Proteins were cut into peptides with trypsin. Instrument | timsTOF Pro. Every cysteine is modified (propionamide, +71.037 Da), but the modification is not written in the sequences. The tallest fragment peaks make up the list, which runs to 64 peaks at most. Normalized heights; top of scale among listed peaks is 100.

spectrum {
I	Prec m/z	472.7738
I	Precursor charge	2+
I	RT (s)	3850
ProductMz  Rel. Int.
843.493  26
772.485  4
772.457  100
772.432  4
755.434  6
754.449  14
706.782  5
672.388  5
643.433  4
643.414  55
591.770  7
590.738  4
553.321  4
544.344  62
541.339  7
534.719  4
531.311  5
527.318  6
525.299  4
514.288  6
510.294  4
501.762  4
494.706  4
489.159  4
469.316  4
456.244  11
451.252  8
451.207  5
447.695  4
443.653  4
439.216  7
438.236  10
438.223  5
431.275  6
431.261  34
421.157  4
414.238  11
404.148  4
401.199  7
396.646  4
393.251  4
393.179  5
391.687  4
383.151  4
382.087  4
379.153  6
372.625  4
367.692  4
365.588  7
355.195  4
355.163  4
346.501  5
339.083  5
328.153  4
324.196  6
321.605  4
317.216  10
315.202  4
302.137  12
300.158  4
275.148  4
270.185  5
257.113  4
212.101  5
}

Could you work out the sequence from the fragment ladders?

Converting the precursor at m/z 472.7738 (2+) to neutral mass gives 943.533 Da.

y ladder, starting at 19.018 for water plus a proton, read from the C-terminus:
y ion 317.216: +298.198 = unidentified residues
y ion 431.261: +114.045 = N
y ion 544.344: +113.083 = L/I
y ion 643.414: +99.070 = V
y ion 772.457: +129.043 = E
y ion 843.493: +71.036 = A
Mass difference, last y ion to MH+: 101.05 = T

In the b series, reading runs from the N-terminus and begins at a proton (1.007):
b ion 302.137: +301.130 = unidentified residues
b ion 401.199: +99.062 = V
b ion 514.288: +113.089 = L/I

These singly charged ions give only part of the sequence: TAEVLN<gap 298.198>. L = Leu or Ile.

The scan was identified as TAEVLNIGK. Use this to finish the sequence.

IGK accounts for the 298.198 gap (calc. 298.200).
Whole peptide: calculated 943.534 Da, measured 943.533.

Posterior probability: 99%
Identified fragments:
317.22 → y3
431.26 → y4
544.34 → y5
643.41 → y6
772.46 → y7
843.49 → y8
302.14 → b3
401.20 → b4
514.29 → b5
414.24 → y4-17
527.32 → y5-17
754.45 → y7-18
755.43 → y7-17
456.24 → int. EVLN